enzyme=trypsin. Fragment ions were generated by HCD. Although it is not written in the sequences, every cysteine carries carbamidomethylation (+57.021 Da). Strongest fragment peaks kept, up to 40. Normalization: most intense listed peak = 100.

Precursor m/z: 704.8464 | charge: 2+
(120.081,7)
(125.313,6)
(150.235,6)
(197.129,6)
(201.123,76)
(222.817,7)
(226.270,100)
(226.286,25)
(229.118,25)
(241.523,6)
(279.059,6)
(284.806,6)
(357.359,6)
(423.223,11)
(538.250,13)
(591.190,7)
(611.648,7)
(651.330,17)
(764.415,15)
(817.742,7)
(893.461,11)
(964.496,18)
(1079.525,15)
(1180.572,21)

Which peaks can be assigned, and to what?
| m/z | ion |
|---|---|
| 120.081 | immonium F |
| 201.123 | a2+ |
| 229.118 | b2+ |
| 423.223 | y3+ |
| 538.250 | y4+ |
| 651.330 | y5+ |
| 764.415 | y6+ |
| 893.461 | y7+ |
| 964.496 | y8+ |
| 1079.525 | y9+ |
| 1180.572 | y10+ |

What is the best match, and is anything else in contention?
{"DLTDAQ(deam)ILDFEK": 0.99}